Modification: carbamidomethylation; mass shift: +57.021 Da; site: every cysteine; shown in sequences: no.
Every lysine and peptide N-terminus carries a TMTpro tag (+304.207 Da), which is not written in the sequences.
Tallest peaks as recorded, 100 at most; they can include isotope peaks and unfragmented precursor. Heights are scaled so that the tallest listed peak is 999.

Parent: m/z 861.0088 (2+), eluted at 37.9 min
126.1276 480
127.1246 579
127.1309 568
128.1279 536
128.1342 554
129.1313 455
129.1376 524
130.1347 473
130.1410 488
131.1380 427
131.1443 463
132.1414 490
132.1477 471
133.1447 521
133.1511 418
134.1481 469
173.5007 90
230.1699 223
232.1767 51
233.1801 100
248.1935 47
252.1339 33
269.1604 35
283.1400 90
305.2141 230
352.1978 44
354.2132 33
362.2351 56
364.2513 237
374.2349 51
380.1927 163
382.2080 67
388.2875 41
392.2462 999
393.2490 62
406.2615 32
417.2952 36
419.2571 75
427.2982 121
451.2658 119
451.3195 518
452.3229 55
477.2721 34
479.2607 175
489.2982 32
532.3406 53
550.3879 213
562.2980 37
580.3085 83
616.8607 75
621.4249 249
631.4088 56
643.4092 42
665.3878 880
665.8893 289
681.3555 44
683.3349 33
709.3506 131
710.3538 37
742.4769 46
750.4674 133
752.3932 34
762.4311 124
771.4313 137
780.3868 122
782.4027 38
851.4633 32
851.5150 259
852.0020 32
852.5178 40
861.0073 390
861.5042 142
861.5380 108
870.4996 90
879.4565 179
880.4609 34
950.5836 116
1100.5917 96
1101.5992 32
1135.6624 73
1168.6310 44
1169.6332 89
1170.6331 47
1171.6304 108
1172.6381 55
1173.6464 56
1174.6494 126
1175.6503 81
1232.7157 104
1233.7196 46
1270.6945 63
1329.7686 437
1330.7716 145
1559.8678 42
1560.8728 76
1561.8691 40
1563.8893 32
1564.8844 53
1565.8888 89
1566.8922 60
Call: SPPGQVTEAVK (0.99)
Modifications: only the fixed ones; Molecular formula: C64[13C]14H131N15[15N]4O23; Mass error: +0.8 ppm; Explained intensity: 83%; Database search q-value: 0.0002; Measured neutral mass: 1720.003 Da; Residues the ladder does not order: G4-Q5
Fragment matches: 451.3195 y1; 550.3879 y2; 621.4249 y3; 750.4674 y4; 851.5150 y5; 950.5836 y6; 1135.6624 y8; 1232.7157 y9; 616.8607 y9++; 1329.7686 y10; 665.3878 y10++; 392.2462 b1; 489.2982 b2; 771.4313 b5; 870.4996 b6; 1100.5917 b8; 1171.6304 b9; 1270.6945 b10; 364.2513 a1; 852.0020 prec-H2O++; 861.0073 prec++; 252.1339 internal PPG; 283.1400 internal PGQ; 380.1927 internal PPGQ; 382.2080 internal PGQV; 479.2607 internal PPGQV; 580.3085 internal PPGQVT; 305.2141 whole tag; 126.1276 reporter; 127.1246 reporter; 127.1309 reporter; 128.1279 reporter; 128.1342 reporter; 129.1313 reporter; 129.1376 reporter; 130.1347 reporter; 130.1410 reporter; 131.1380 reporter; 131.1443 reporter; 132.1414 reporter; 132.1477 reporter; 133.1447 reporter; 133.1511 reporter; 134.1481 reporter; 393.2490 b1 isotope; 452.3229 y1 isotope; 665.8893 y10++ isotope; 852.5178 y5 isotope; 861.5042 prec++ isotope; 1101.5992 b8 isotope; 1172.6381 b9 isotope; 1173.6464 b9 2nd isotope; 1233.7196 y9 isotope; 1330.7716 y10 isotope

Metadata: The sample was prepared from Rattus norvegicus. The sample: material: whole brain. The peptides result from digestion with trypsin. Setup: Orbitrap Fusion, HCD.